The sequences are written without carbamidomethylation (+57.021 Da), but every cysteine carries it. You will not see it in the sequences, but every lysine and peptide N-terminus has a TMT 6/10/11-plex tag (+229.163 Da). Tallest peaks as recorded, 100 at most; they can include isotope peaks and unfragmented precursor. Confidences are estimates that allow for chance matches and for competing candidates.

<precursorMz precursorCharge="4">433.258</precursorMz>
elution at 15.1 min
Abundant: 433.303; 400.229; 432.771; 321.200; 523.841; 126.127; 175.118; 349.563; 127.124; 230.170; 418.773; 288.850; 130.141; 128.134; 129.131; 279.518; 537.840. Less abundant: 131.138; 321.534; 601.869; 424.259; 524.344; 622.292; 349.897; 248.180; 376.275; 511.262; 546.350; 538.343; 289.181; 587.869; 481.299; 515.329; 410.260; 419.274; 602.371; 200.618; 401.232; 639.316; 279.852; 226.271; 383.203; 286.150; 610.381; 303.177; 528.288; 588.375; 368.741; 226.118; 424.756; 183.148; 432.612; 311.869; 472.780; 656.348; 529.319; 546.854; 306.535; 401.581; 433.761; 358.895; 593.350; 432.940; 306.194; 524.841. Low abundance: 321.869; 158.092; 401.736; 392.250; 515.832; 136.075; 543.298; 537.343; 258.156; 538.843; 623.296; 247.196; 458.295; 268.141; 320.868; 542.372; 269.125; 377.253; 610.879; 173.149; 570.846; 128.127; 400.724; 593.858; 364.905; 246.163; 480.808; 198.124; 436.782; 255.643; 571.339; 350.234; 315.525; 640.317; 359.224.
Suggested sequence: RRPPQPIQQPQR
Assignment confidence: very strong
PTMs: only the fixed ones
Molecular formula: C72[13C]4H129N26[15N]O19
Monoisotopic mass: 1729.0063 Da
Intensity explained: 51%
Backbone bonds with an ion: 9 of 11
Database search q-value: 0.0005
Protein match: Disintegrin and metalloproteinase domain-containing protein 10 (ADAM10, O14672)
Order not fixed by the main ion series: R1-R2
Assignments:
* 126.127 = reporter
* 127.124 = reporter
* 128.127 = reporter
* 128.134 = reporter
* 129.131 = reporter
* 130.141 = reporter
* 131.138 = reporter
* 158.092 = y1-NH3
* 175.118 = y1
* 198.124 = internal PQ-CO
* 200.618 = y3 2+
* 226.118 = internal PQ
* 230.170 = cleaved tag
* 246.163 = b4 3+
* 286.150 = y2-NH3
* 288.850 = b5 3+
* 303.177 = y2
* 321.200 = b6 3+
* 321.534 = b6 3+ isotope
* 321.869 = b6 3+ 2nd isotope
* 358.895 = b7 3+
* 368.741 = b4 2+
* 383.203 = y3-NH3
* 400.229 = y3
* 401.232 = y3 isotope
* 401.581 = b8 3+
* 424.259 = b5-NH3 2+
* 472.780 = b6-NH3 2+
* 481.299 = b6 2+
* 511.262 = y4-NH3
* 528.288 = y4
* 537.840 = b7 2+
* 538.343 = b7 2+ isotope
* 538.843 = b7 2+ 2nd isotope
* 542.372 = b2
* 593.350 = b8-NH3 2+
* 601.869 = b8 2+
* 602.371 = b8 2+ isotope
* 639.316 = y5-NH3
* 640.317 = y5-NH3 isotope
* 656.348 = y5

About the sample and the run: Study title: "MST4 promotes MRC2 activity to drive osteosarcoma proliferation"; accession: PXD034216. Source species: Homo sapiens. Experimental condition: strain: SaOS-2; material: osteosarcoma cells; tmt mix: MST4 overexpression and empty vector control, three replicates each. Protease used: trypsin. Instrument and fragmentation method: Orbitrap Fusion, HCD.